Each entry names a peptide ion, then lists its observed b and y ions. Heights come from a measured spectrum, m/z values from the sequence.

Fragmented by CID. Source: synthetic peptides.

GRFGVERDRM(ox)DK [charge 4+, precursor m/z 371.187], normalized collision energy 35
147.11 2 y1
181.10 1 b3^2+
189.10 1 y4^3+
205.09 1 y3^2+
214.13 1 b2
227.44 1 y5^3+
259.15 1 b5^2+
262.14 1 y2
268.15 1 b7^3+
279.47 1 y6^3+
283.14 8 y4^2+
306.49 1 b8^3+
323.67 1 b6^2+
340.66 1 y5^2+
355.51 100 y8^3+
358.52 3 b9^3+
361.20 1 b3
374.52 1 y9^3+
401.72 1 b7^2+
407.54 2 b10^3+
409.18 1 y3
418.22 1 b4
423.54 2 y10^3+
445.88 20 b11^3+
459.23 12 b8^2+
475.57 1 y11^3+
483.23 1 y7^2+
517.29 1 b5
532.76 1 y8^2+
537.28 1 b9^2+
561.27 1 y9^2+
565.28 1 y4
634.81 1 y10^2+
646.33 1 b6
668.31 1 b11^2+
680.30 1 y5
712.86 1 y11^2+
802.43 1 b7

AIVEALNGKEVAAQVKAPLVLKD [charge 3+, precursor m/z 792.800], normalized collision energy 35
262.14 16 y2
284.20 7 b3
375.22 23 y3
378.24 1 y7^2+
413.24 14 b4
442.28 18 y8^2+
474.29 12 y4
484.28 33 b5
491.82 14 y9^2+
513.28 7 b10^2+
562.82 10 b11^2+
587.38 11 y5
591.37 15 y11^2+
597.36 24 b6
598.34 30 b12^2+
626.88 13 y12^2+
633.86 18 b13^2+
676.42 24 y13^2+
684.43 50 y6
711.40 48 b7
747.42 25 b15^2+
755.47 60 y7
768.43 39 b8
804.99 4 y15^2+
811.47 7 b16^2+
833.50 39 y16^2+
846.99 44 b17^2+
883.56 61 y8
890.52 67 y17^2+
895.51 25 b18^2+
896.52 17 b9
947.06 62 y18^2+
952.05 31 b19^2+
982.58 85 y19^2+
982.63 85 y9
1001.59 60 b20^2+
1025.56 26 b10
1047.10 60 y20^2+
1058.13 100 b21^2+
1096.64 72 y21^2+
1110.69 31 y10
1124.63 32 b11
1181.73 9 y11
1195.67 36 b12
1252.76 8 y12
1266.71 38 b13
1351.83 2 y13
1394.76 20 b14
1480.87 2 y14
1493.83 36 b15
1621.93 1 b16
1692.96 2 b17

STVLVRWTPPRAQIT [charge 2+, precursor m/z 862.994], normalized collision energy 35
288.16 4 b3
361.21 1 y3
391.73 1 y7^2+
401.24 10 b4
432.25 1 y4
442.25 1 y8^2+
472.27 1 b8^2+
500.31 4 b5
520.80 1 b9^2+
535.29 1 y9^2+
569.32 1 b10^2+
588.35 4 y5
613.34 6 y10^2+
647.37 36 b11^2+
656.41 39 b6
662.88 4 y11^2+
682.89 6 b12^2+
685.40 6 y6
719.42 8 y12^2+
746.92 79 b13^2+
768.95 6 y13^2+
782.45 100 y7
803.46 74 b14^2+
819.48 12 y14^2+
842.49 24 b7
883.50 32 y8
943.54 93 b8
1040.59 2 b9
1069.58 62 y9
1137.64 1 b10
1225.68 2 y10
1293.74 1 b11
1324.75 1 y11
1364.78 1 b12
1437.83 1 y12
1492.84 1 b13
1536.90 1 y13

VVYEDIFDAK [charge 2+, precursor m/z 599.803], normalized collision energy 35
199.14 17 b2
218.15 4 y2
297.17 1 y5^2+
333.18 10 y3
362.21 6 b3
419.20 1 y7^2+
480.25 11 y4
491.25 7 b4
500.73 40 y8^2+
550.27 11 y9^2+
593.33 6 y5
606.28 1 b5
708.36 14 y6
719.36 9 b6
837.40 18 y7
866.43 10 b7
981.46 5 b8
1000.46 100 y8
1052.49 7 b9
1099.53 2 y9

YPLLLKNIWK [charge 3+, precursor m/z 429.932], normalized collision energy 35
147.11 3 y1
167.10 1 y2^2+
223.64 1 y3^2+
261.12 2 b2
280.66 1 y4^2+
333.19 2 y2
344.71 1 y5^2+
364.74 1 b6^2+
374.21 1 b3
401.25 2 y6^2+
421.76 1 b7^2+
446.28 1 y3
457.79 4 y7^2+
478.30 1 b8^2+
487.29 1 b4
514.34 15 y8^2+
560.32 4 y4
562.86 100 y9^2+
571.34 1 b9^2+
600.38 2 b5
688.41 1 y5
728.47 1 b6
801.50 1 y6
842.51 1 b7
914.58 1 y7
955.60 1 b8
1027.67 1 y8
1124.72 1 y9

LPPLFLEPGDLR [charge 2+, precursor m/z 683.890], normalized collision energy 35
211.14 4 b2
288.20 32 y2
308.20 4 b3
343.68 1 y6^2+
400.22 1 y7^2+
403.23 1 y3
421.28 7 b4
460.25 1 y4
473.75 1 y8^2+
530.30 1 y9^2+
557.30 40 y5
568.35 20 b5
578.82 33 y10^2+
627.35 100 y11^2+
686.35 1 y6
799.43 27 y7
810.48 26 b7
907.53 1 b8
946.50 23 y8
964.55 1 b9
1059.58 4 y9
1079.58 27 b10
1156.64 64 y10
1192.66 1 b11
1253.69 1 y11

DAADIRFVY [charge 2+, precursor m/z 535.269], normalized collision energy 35
182.08 35 y1
187.07 9 b2
258.11 8 b3
281.15 3 y2
321.66 1 b6^2+
349.21 1 y5^2+
373.14 11 b4
395.20 3 b7^2+
428.22 5 y3
442.24 9 y7^2+
444.73 69 b8^2+
477.76 1 y8^2+
486.22 12 b5
584.32 22 y4
642.32 9 b6
697.40 15 y5
789.39 10 b7
812.43 21 y6
883.47 16 y7
888.46 100 b8

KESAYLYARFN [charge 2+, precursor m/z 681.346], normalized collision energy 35
258.14 16 b2
280.13 5 y2
290.14 1 b5^2+
345.18 4 b3
392.21 1 y6^2+
416.21 9 b4
428.22 1 b7^2+
436.23 17 y3
507.27 42 y4
509.26 1 y8^2+
541.79 32 b9^2+
579.28 23 b5
615.32 45 b10^2+
617.30 1 y10^2+
670.33 75 y5
692.36 17 b6
783.41 88 y6
855.42 24 b7
926.46 13 b8
946.48 68 y7
1017.52 24 y8
1082.56 7 b9
1104.55 100 y9
1229.63 2 b10
1233.59 71 y10

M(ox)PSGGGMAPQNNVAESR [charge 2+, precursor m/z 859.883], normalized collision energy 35
245.10 1 b2
262.15 4 y2
332.13 1 b3
389.15 1 b4
391.19 3 y3
446.17 1 b5
459.23 1 y8^2+
462.23 9 y4
503.19 1 b6
507.75 4 y9^2+
543.27 3 y10^2+
561.30 4 y5
608.79 1 y11^2+
634.23 7 b7
637.30 1 y12^2+
665.81 1 y13^2+
675.34 5 y6
694.32 4 y14^2+
705.27 24 b8
737.84 9 y15^2+
786.37 5 y16^2+
789.38 6 y7
802.32 2 b9
917.44 2 y8
930.38 2 b10
1014.50 100 y9
1044.42 1 b11
1085.53 26 y10
1158.47 2 b12
1216.57 3 y11
1257.54 5 b13
1273.60 4 y12
1328.57 2 b14
1330.62 3 y13
1387.64 7 y14
1457.61 4 b15
1474.67 2 y15
1544.65 1 b16
1571.72 1 y16

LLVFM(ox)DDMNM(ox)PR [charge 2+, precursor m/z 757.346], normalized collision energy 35
227.18 13 b2
272.17 38 y2
326.24 14 b3
390.16 1 y6^2+
419.21 20 y3
473.31 6 b4
521.19 14 y8^2+
533.25 21 y4
594.73 77 y9^2+
620.35 12 b5
644.26 100 y10^2+
664.29 18 y5
700.80 10 y11^2+
735.37 14 b6
779.32 22 y6
850.40 8 b7
894.34 55 y7
981.44 9 b8
1041.38 48 y8
1095.48 9 b9
1188.45 74 y9
1242.52 31 b10
1287.52 21 y10
1339.57 1 b11
1400.60 1 y11

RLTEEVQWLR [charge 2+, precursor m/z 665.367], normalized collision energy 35
270.19 6 b2
288.20 4 y2
315.17 2 b5^2+
351.21 1 y5^2+
364.70 1 b6^2+
371.24 6 b3
428.73 2 b7^2+
474.28 13 y3
480.25 1 y7^2+
500.28 50 b4
521.77 10 b8^2+
530.77 1 y8^2+
578.31 3 b9^2+
602.34 16 y4
629.33 70 b5
701.41 75 y5
728.39 28 b6
830.45 76 y6
856.45 100 b7
959.49 12 y7
1042.53 57 b8
1060.54 41 y8
1155.62 66 b9
1173.63 54 y9

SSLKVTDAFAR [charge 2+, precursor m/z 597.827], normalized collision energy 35
175.07 1 b2
175.12 1 y1
246.16 1 y2
258.16 1 b5^2+
288.16 2 b3
290.15 1 y5^2+
366.20 1 b7^2+
390.21 1 y7^2+
393.22 4 y3
416.25 8 b4
454.25 28 y8^2+
464.26 51 y4
475.25 1 b9^2+
510.77 17 b10^2+
510.80 17 y9^2+
515.32 28 b5
554.31 6 y10^2+
579.29 19 y5
616.37 4 b6
680.34 89 y6
731.39 20 b7
779.40 100 y7
802.43 2 b8
907.50 17 y8
949.50 1 b9
1020.54 3 b10
1020.58 3 y9
1107.62 1 y10

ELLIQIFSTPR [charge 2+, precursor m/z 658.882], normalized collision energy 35
243.13 17 b2
272.17 51 y2
304.16 1 y5^2+
356.22 24 b3
360.71 1 y6^2+
373.22 95 y3
460.25 61 y4
469.30 18 b4
481.28 8 y8^2+
537.82 13 y9^2+
594.36 6 y10^2+
597.36 16 b5
607.32 83 y5
710.44 24 b6
720.40 48 y6
848.46 100 y7
857.51 28 b7
944.55 57 b8
961.55 37 y8
1045.59 34 b9
1074.63 17 y9
1142.65 1 b10
1187.71 1 y10